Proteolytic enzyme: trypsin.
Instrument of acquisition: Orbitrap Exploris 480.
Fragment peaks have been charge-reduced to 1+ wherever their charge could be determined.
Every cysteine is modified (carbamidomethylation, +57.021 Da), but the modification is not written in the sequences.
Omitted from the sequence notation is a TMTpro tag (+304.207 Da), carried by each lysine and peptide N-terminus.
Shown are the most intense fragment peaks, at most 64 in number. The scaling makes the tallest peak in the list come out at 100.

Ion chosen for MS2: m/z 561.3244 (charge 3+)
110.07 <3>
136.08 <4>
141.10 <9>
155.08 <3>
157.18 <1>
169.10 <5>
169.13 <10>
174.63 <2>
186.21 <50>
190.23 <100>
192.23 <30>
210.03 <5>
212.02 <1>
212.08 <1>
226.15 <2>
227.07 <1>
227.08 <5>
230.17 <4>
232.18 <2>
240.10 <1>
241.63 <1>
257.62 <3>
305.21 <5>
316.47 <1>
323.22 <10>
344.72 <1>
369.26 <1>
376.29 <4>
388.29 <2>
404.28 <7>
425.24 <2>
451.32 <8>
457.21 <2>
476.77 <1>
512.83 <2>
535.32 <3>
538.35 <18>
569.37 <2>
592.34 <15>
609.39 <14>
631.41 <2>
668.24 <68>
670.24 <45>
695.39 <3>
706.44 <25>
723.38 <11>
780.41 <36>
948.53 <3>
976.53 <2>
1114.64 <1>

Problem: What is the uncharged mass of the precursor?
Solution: It comes to 1680.951 Da, via (m/z − 1.00728) × 3.

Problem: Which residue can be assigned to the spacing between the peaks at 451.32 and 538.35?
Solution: Here the gap is 87.03, a match for serine (S) with its residue mass of 87.03.

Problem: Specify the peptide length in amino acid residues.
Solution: Its length is 11 residues.

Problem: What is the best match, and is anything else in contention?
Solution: VMGMGPVPASK, 0.99

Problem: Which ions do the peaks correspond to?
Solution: 451.32 y(1); 538.35 y(2); 609.39 y(3); 706.44 y(4); 404.28 b(1); 535.32 b(2); 592.34 b(3); 723.38 b(4); 780.41 b(5); 976.53 b(7); 344.72 y(4)-H2O²⁺; 376.29 a(1); 695.39 a(4); 948.53 a(7); 305.21 tag ion

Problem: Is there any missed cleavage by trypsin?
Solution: No, none.

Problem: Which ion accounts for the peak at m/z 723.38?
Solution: At m/z 723.38: b(4), corresponding to the first 4 residues (VMGM), charge 1+.